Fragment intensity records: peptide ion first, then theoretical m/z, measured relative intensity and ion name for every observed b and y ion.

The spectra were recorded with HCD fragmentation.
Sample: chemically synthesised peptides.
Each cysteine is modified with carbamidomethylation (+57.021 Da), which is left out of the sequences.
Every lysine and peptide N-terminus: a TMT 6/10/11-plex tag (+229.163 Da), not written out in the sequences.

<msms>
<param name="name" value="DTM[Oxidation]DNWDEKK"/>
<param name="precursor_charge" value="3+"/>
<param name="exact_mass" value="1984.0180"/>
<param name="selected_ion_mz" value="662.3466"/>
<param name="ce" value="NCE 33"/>
<data>
<ion MZ="345.197" h="180" ion="b1"/>
<ion MZ="367.270" h="200" ion="y2++"/>
<ion MZ="376.276" h="110" ion="y1"/>
<ion MZ="431.792" h="1000" ion="y3++"/>
<ion MZ="446.245" h="50" ion="b2"/>
<ion MZ="489.305" h="80" ion="y4++"/>
<ion MZ="582.345" h="80" ion="y5++"/>
<ion MZ="593.280" h="10" ion="b3"/>
<ion MZ="639.366" h="680" ion="y6++"/>
<ion MZ="696.880" h="50" ion="y7++"/>
<ion MZ="708.307" h="110" ion="b4"/>
<ion MZ="733.534" h="20" ion="y2"/>
<ion MZ="770.398" h="10" ion="y8++"/>
<ion MZ="805.382" h="30" ion="b9++"/>
<ion MZ="820.921" h="40" ion="y9++"/>
<ion MZ="822.350" h="20" ion="b5"/>
<ion MZ="862.576" h="20" ion="y3"/>
<ion MZ="977.603" h="20" ion="y4"/>
<ion MZ="1123.456" h="40" ion="b7"/>
</data>
</msms>

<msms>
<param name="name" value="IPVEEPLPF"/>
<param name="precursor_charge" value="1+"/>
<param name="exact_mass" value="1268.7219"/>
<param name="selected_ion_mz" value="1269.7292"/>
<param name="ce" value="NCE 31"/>
<data>
<ion MZ="263.139" h="530" ion="y2"/>
<ion MZ="343.254" h="1000" ion="b1"/>
<ion MZ="376.223" h="30" ion="y3"/>
<ion MZ="440.307" h="90" ion="b2"/>
<ion MZ="473.276" h="130" ion="y4"/>
<ion MZ="539.375" h="250" ion="b3"/>
<ion MZ="602.318" h="20" ion="y5"/>
<ion MZ="668.418" h="560" ion="b4"/>
<ion MZ="797.461" h="1000" ion="b5"/>
<ion MZ="894.513" h="320" ion="b6"/>
<ion MZ="927.482" h="240" ion="y8"/>
<ion MZ="1007.597" h="550" ion="b7"/>
<ion MZ="1104.650" h="10" ion="b8"/>
</data>
</msms>

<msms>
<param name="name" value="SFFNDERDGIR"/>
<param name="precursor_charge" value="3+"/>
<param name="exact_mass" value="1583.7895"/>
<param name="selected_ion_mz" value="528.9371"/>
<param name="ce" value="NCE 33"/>
<data>
<ion MZ="175.119" h="113" ion="y1"/>
<ion MZ="308.680" h="76" ion="y5++"/>
<ion MZ="317.202" h="19" ion="b1"/>
<ion MZ="345.224" h="132" ion="y3"/>
<ion MZ="373.201" h="1000" ion="y6++"/>
<ion MZ="460.251" h="38" ion="y4"/>
<ion MZ="464.271" h="94" ion="b2"/>
<ion MZ="611.339" h="38" ion="b3"/>
<ion MZ="620.793" h="94" ion="b8++"/>
<ion MZ="649.304" h="57" ion="b9++"/>
<ion MZ="705.846" h="76" ion="b10++"/>
<ion MZ="725.382" h="19" ion="b4"/>
<ion MZ="840.409" h="264" ion="b5"/>
</data>
</msms>

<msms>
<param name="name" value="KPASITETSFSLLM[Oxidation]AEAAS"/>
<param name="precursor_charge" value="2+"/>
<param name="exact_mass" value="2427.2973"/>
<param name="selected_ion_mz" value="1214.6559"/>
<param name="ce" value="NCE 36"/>
<data>
<ion MZ="587.428" h="385" ion="b1"/>
<ion MZ="687.406" h="398" ion="b9++"/>
<ion MZ="755.518" h="24" ion="b3"/>
<ion MZ="760.940" h="337" ion="b10++"/>
<ion MZ="804.456" h="1000" ion="b11++"/>
<ion MZ="842.550" h="60" ion="b4"/>
<ion MZ="860.998" h="374" ion="b12++"/>
<ion MZ="917.540" h="385" ion="b13++"/>
<ion MZ="955.634" h="84" ion="b5"/>
<ion MZ="991.058" h="145" ion="b14++"/>
<ion MZ="1026.576" h="72" ion="b15++"/>
<ion MZ="1056.682" h="48" ion="b6"/>
<ion MZ="1091.098" h="60" ion="b16++"/>
<ion MZ="1185.724" h="96" ion="b7"/>
<ion MZ="1286.772" h="84" ion="b8"/>
<ion MZ="1373.804" h="96" ion="b9"/>
<ion MZ="1520.872" h="60" ion="b10"/>
<ion MZ="1607.905" h="84" ion="b11"/>
<ion MZ="1720.989" h="36" ion="b12"/>
<ion MZ="1834.073" h="24" ion="b13"/>
</data>
</msms>

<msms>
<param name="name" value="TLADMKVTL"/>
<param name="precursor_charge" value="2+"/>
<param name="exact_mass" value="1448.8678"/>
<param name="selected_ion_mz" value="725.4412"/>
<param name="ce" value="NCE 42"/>
<data>
<ion MZ="233.150" h="20" ion="y2"/>
<ion MZ="331.218" h="650" ion="b1"/>
<ion MZ="332.218" h="50" ion="y3"/>
<ion MZ="444.302" h="360" ion="b2"/>
<ion MZ="515.339" h="220" ion="b3"/>
<ion MZ="559.836" h="370" ion="b6++"/>
<ion MZ="560.336" h="130" ion="y8++"/>
<ion MZ="609.370" h="110" ion="b7++"/>
<ion MZ="630.366" h="1000" ion="b4"/>
<ion MZ="659.894" h="60" ion="b8++"/>
<ion MZ="689.476" h="110" ion="y4"/>
<ion MZ="761.406" h="230" ion="b5"/>
<ion MZ="820.516" h="230" ion="y5"/>
<ion MZ="935.543" h="80" ion="y6"/>
<ion MZ="1006.580" h="80" ion="y7"/>
<ion MZ="1118.664" h="10" ion="b6"/>
<ion MZ="1119.665" h="60" ion="y8"/>
</data>
</msms>

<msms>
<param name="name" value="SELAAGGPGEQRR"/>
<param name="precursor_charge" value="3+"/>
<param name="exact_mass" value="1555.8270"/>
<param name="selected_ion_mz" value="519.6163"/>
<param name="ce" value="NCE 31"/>
<data>
<ion MZ="175.119" h="540" ion="y1"/>
<ion MZ="230.143" h="830" ion="y3++"/>
<ion MZ="317.202" h="80" ion="b1"/>
<ion MZ="371.701" h="250" ion="y6++"/>
<ion MZ="400.212" h="130" ion="y7++"/>
<ion MZ="428.723" h="200" ion="y8++"/>
<ion MZ="446.245" h="430" ion="b2"/>
<ion MZ="459.279" h="70" ion="y3"/>
<ion MZ="464.241" h="150" ion="y9++"/>
<ion MZ="499.760" h="130" ion="y10++"/>
<ion MZ="556.302" h="250" ion="y11++"/>
<ion MZ="559.329" h="590" ion="b3"/>
<ion MZ="620.823" h="80" ion="y12++"/>
<ion MZ="630.366" h="1000" ion="b4"/>
<ion MZ="691.865" h="600" ion="b12++"/>
<ion MZ="742.395" h="50" ion="y6"/>
<ion MZ="758.425" h="280" ion="b6"/>
<ion MZ="799.417" h="40" ion="y7"/>
<ion MZ="815.446" h="480" ion="b7"/>
<ion MZ="856.438" h="60" ion="y8"/>
<ion MZ="1098.563" h="250" ion="b10"/>
</data>
</msms>

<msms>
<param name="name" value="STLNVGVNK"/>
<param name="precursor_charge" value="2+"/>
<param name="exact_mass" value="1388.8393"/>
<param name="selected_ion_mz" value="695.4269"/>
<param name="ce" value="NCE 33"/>
<data>
<ion MZ="317.202" h="360" ion="b1"/>
<ion MZ="376.276" h="410" ion="y1"/>
<ion MZ="418.250" h="390" ion="b2"/>
<ion MZ="490.319" h="460" ion="y2"/>
<ion MZ="531.334" h="370" ion="b3"/>
<ion MZ="589.387" h="130" ion="y3"/>
<ion MZ="645.377" h="610" ion="b4"/>
<ion MZ="646.409" h="1000" ion="y4"/>
<ion MZ="744.445" h="440" ion="b5"/>
<ion MZ="745.477" h="380" ion="y5"/>
<ion MZ="801.467" h="180" ion="b6"/>
<ion MZ="859.520" h="280" ion="y6"/>
<ion MZ="900.535" h="170" ion="b7"/>
<ion MZ="972.604" h="110" ion="y7"/>
<ion MZ="1014.578" h="100" ion="b8"/>
<ion MZ="1073.652" h="110" ion="y8"/>
</data>
</msms>

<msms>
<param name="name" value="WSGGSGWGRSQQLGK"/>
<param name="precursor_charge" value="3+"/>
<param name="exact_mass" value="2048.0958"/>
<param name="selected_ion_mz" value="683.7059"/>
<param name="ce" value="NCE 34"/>
<data>
<ion MZ="376.276" h="549" ion="y1"/>
<ion MZ="416.250" h="620" ion="b1"/>
<ion MZ="433.297" h="986" ion="y2"/>
<ion MZ="503.282" h="225" ion="b2"/>
<ion MZ="523.319" h="56" ion="y7++"/>
<ion MZ="546.381" h="620" ion="y3"/>
<ion MZ="551.830" h="70" ion="y8++"/>
<ion MZ="560.303" h="127" ion="b3"/>
<ion MZ="580.794" h="352" ion="b9++"/>
<ion MZ="617.324" h="141" ion="b4"/>
<ion MZ="624.310" h="141" ion="b10++"/>
<ion MZ="673.381" h="155" ion="y10++"/>
<ion MZ="674.440" h="225" ion="y4"/>
<ion MZ="688.339" h="127" ion="b11++"/>
<ion MZ="704.357" h="155" ion="b5"/>
<ion MZ="716.897" h="56" ion="y11++"/>
<ion MZ="745.407" h="127" ion="y12++"/>
<ion MZ="752.368" h="141" ion="b12++"/>
<ion MZ="761.378" h="324" ion="b6"/>
<ion MZ="773.918" h="324" ion="y13++"/>
<ion MZ="802.498" h="70" ion="y5"/>
<ion MZ="808.910" h="141" ion="b13++"/>
<ion MZ="817.434" h="1000" ion="y14++"/>
<ion MZ="837.421" h="99" ion="b14++"/>
<ion MZ="889.530" h="282" ion="y6"/>
</data>
</msms>

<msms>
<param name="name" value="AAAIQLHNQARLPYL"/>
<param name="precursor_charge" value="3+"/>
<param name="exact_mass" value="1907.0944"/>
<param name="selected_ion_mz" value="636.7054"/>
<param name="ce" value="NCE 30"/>
<data>
<ion MZ="132.102" h="62" ion="y1"/>
<ion MZ="295.165" h="62" ion="y2"/>
<ion MZ="372.244" h="62" ion="b2"/>
<ion MZ="392.218" h="312" ion="y3"/>
<ion MZ="443.282" h="625" ion="b3"/>
<ion MZ="467.787" h="375" ion="b7++"/>
<ion MZ="524.809" h="312" ion="b8++"/>
<ion MZ="556.304" h="312" ion="y9++"/>
<ion MZ="556.366" h="438" ion="b4"/>
<ion MZ="588.838" h="188" ion="b9++"/>
<ion MZ="612.846" h="62" ion="y10++"/>
<ion MZ="624.357" h="125" ion="b10++"/>
<ion MZ="661.403" h="125" ion="y5"/>
<ion MZ="684.424" h="1000" ion="b5"/>
<ion MZ="702.407" h="250" ion="b11++"/>
<ion MZ="732.440" h="250" ion="y6"/>
<ion MZ="758.949" h="250" ion="b12++"/>
<ion MZ="797.508" h="750" ion="b6"/>
<ion MZ="860.499" h="312" ion="y7"/>
<ion MZ="889.007" h="62" ion="b14++"/>
<ion MZ="974.542" h="750" ion="y8"/>
<ion MZ="1111.601" h="250" ion="y9"/>
<ion MZ="1224.685" h="62" ion="y10"/>
</data>
</msms>

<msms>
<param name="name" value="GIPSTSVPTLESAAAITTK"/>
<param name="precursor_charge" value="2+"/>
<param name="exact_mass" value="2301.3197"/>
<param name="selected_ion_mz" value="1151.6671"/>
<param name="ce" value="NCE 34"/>
<data>
<ion MZ="287.192" h="240" ion="b1"/>
<ion MZ="376.276" h="180" ion="y1"/>
<ion MZ="400.276" h="1000" ion="b2"/>
<ion MZ="477.323" h="170" ion="y2"/>
<ion MZ="497.328" h="20" ion="b3"/>
<ion MZ="578.371" h="380" ion="y3"/>
<ion MZ="584.361" h="70" ion="b4"/>
<ion MZ="685.408" h="110" ion="b5"/>
<ion MZ="691.455" h="140" ion="y4"/>
<ion MZ="716.416" h="30" ion="y12++"/>
<ion MZ="762.492" h="170" ion="y5"/>
<ion MZ="772.440" h="320" ion="b6"/>
<ion MZ="833.529" h="110" ion="y6"/>
<ion MZ="871.509" h="640" ion="b7"/>
<ion MZ="904.567" h="60" ion="y7"/>
<ion MZ="952.033" h="70" ion="y17++"/>
<ion MZ="991.599" h="130" ion="y8"/>
<ion MZ="1069.609" h="30" ion="b9"/>
<ion MZ="1120.641" h="110" ion="y9"/>
<ion MZ="1182.693" h="50" ion="b10"/>
<ion MZ="1233.725" h="40" ion="y10"/>
<ion MZ="1311.736" h="40" ion="b11"/>
<ion MZ="1334.773" h="20" ion="y11"/>
<ion MZ="1398.768" h="20" ion="b12"/>
<ion MZ="1431.826" h="510" ion="y12"/>
<ion MZ="1469.805" h="20" ion="b13"/>
<ion MZ="1530.894" h="30" ion="y13"/>
<ion MZ="1540.842" h="30" ion="b14"/>
<ion MZ="1611.879" h="30" ion="b15"/>
<ion MZ="1617.926" h="30" ion="y14"/>
<ion MZ="1718.974" h="10" ion="y15"/>
<ion MZ="1724.963" h="20" ion="b16"/>
<ion MZ="1903.059" h="90" ion="y17"/>
</data>
</msms>

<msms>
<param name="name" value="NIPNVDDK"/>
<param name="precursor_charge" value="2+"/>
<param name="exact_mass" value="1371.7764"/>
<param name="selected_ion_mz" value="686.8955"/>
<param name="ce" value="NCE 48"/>
<data>
<ion MZ="344.213" h="1000" ion="b1"/>
<ion MZ="376.276" h="240" ion="y1"/>
<ion MZ="457.297" h="100" ion="b2"/>
<ion MZ="491.303" h="100" ion="y2"/>
<ion MZ="606.330" h="40" ion="y3"/>
<ion MZ="668.393" h="20" ion="b4"/>
<ion MZ="705.398" h="20" ion="y4"/>
<ion MZ="819.441" h="10" ion="y5"/>
<ion MZ="916.494" h="40" ion="y6"/>
</data>
</msms>

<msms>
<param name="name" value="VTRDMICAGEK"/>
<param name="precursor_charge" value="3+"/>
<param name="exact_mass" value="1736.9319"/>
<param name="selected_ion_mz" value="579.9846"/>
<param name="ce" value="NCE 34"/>
<data>
<ion MZ="351.211" h="750" ion="b4++"/>
<ion MZ="376.276" h="500" ion="y1"/>
<ion MZ="553.288" h="250" ion="b7++"/>
<ion MZ="562.340" h="750" ion="y3"/>
<ion MZ="633.377" h="500" ion="y4"/>
<ion MZ="793.408" h="1000" ion="y5"/>
</data>
</msms>